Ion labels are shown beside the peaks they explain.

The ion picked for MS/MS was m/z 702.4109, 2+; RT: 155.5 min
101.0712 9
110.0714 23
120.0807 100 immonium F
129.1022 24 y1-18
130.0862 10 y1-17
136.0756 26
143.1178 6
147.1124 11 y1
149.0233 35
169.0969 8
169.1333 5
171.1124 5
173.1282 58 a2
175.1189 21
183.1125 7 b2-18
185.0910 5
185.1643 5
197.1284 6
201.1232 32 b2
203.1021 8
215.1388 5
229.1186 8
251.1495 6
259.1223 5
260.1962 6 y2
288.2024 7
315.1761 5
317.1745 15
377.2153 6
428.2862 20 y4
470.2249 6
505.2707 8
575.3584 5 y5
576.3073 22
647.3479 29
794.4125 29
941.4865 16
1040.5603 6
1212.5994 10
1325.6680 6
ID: ISLDTSIVFPAIK, very likely, 90%
Molecular formula: C66H110N14O19
Theoretical neutral mass: 1402.8072 Da
Matched intensity: 44%
Bond coverage: 5 of 12
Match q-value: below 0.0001
Protein match: Transmembrane protein (G4LVB1)
Location: 77-89
Order not fixed by the main ion series: I1-S2, L3-V8, P10-A11

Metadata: The biological material was derived from Schistosoma mansoni. Recorded for this sample: material: male head; time: adult, 45 days after mouse infection; sex: male. Protein cleavage by trypsin.